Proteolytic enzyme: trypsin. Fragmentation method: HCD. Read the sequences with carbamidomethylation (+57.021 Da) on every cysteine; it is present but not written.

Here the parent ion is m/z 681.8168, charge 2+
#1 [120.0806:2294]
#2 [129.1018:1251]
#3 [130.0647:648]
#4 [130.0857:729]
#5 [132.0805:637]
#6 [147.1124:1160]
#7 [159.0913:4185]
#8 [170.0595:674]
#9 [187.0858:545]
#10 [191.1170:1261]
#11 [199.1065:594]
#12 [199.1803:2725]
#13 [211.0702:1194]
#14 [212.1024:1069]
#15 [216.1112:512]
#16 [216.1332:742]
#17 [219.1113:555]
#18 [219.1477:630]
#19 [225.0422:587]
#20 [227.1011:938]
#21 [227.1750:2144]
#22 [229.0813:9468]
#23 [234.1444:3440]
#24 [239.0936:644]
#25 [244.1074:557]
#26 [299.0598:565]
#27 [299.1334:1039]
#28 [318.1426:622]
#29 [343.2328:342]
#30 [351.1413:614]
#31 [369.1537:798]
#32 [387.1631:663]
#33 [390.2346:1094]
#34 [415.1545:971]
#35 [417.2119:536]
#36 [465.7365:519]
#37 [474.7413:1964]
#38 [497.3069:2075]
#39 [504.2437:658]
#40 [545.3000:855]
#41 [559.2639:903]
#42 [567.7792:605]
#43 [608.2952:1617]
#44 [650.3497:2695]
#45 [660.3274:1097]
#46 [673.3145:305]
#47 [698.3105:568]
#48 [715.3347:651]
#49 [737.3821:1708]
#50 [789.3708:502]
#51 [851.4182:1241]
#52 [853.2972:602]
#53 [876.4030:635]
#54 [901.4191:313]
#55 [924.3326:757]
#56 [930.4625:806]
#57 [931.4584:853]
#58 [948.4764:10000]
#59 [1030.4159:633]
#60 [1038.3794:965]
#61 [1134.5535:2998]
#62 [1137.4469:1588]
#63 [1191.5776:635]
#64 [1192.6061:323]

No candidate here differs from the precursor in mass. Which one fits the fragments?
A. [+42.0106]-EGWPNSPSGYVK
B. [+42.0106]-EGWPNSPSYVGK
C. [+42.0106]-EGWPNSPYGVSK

Choice C ([+42.0106]-EGWPNSPYGVSK). Compare the matched b and y ions: 11 for A, 11 for B and 13 for C.

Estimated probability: 99%
Ions assigned:
ion	m/z
y9+	948.48
b2+	229.08
W immonium	159.09
y2+	234.14
y10+	1134.55
y6+	650.35
y9++	474.74
y7+	737.38
y1-H2O+	129.10
y8+	851.42
b2-H2O+	211.07
y1+	147.11
y4+	390.23
internal PN	212.10
internal PNS	299.13
y10-NH3++	559.26
y9-NH3+	931.46
y9-H2O+	930.46
y2-H2O+	216.13
y1-NH3+	130.09
a3+	387.16
internal PYGVS	504.24
y11+	1191.58
b9+	1030.42
internal PYG	318.14
y10++	567.78
internal GW	244.11
y8-H2O++	417.21
y9-H2O++	465.74
internal GW-CO	216.11